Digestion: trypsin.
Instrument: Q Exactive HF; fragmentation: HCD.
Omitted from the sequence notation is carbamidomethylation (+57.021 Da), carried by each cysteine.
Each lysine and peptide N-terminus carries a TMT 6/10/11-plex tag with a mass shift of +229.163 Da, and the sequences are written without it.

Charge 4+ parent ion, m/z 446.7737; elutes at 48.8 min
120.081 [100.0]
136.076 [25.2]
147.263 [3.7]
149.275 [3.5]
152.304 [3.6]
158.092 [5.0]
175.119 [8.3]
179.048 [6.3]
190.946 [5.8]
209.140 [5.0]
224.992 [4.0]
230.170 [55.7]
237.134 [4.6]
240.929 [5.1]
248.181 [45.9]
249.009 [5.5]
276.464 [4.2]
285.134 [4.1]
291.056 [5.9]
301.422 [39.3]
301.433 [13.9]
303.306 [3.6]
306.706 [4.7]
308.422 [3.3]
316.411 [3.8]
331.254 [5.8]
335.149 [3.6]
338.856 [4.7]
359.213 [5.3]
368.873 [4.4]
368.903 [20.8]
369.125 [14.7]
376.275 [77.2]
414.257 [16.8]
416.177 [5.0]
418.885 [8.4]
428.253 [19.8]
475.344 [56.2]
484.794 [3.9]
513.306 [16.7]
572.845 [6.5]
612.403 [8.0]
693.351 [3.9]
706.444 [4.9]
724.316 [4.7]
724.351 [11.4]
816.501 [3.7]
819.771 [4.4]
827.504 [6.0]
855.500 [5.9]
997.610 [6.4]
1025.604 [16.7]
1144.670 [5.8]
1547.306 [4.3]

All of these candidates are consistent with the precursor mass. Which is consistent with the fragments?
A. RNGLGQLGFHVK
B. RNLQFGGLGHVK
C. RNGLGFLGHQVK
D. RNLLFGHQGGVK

The answer is A.

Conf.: almost certain, 99%
Peak labels: 376.275 = y1; 475.344 = y2; 612.403 = y3; 306.706 = y3 2+; 855.500 = b6; 428.253 = b6 2+; 484.794 = b7 2+; 1025.604 = b8; 513.306 = b8 2+; 827.504 = a6; 997.610 = a8; 209.140 = int HV-CO; 237.134 = int HV; 285.134 = int FH; 120.081 = F immonium; 230.170 = intact tag